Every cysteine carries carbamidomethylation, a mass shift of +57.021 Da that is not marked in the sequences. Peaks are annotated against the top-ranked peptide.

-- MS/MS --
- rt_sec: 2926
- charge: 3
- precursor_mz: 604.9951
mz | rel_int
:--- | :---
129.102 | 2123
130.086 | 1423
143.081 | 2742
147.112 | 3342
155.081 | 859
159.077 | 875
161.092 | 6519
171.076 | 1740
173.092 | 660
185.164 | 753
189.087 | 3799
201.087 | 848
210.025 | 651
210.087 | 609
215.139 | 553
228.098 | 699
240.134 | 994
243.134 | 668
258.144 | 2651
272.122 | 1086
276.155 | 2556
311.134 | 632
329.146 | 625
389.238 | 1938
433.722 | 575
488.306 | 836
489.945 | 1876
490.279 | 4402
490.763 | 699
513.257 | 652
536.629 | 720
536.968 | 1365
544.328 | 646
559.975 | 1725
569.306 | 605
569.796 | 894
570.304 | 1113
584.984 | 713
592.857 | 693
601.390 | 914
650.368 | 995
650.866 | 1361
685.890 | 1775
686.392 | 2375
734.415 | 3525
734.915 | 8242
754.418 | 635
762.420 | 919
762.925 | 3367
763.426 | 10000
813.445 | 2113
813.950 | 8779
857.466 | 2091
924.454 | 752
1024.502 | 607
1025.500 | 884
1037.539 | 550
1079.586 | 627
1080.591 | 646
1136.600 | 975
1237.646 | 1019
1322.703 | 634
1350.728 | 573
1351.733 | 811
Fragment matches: 147.112 -> y1+ | 276.155 -> y2+ | 389.238 -> y3+ | 488.306 -> y4+ | 601.390 -> y5+ | 762.420 -> y14++ | 189.087 -> b2+ | 129.102 -> y1-H2O+ | 130.086 -> y1-NH3+ | 258.144 -> y2-H2O+ | 171.076 -> b2-H2O+ | 272.122 -> b3-H2O+ | 329.146 -> b4-H2O+ | 161.092 -> a2+
Best match: TSTGPADRPLTDIVIEK (90%)
Precursor error: +0.3 ppm | Bonds covered: 7 of 16 | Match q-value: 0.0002 | From protein: Peptidyl-prolyl cis-trans isomerase (RAM_00175, A0A9R0NQ25) | Organism: Amycolatopsis mediterranei | Neutral mass: 1811.963 Da | Order taken from the database: T1-S2, G4-D12

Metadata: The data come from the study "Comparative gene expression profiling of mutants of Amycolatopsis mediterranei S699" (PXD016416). The sample originates from Amycolatopsis mediterranei S699. Sample conditions: material: cells. enzyme=trypsin. Source instrument: Q Exactive.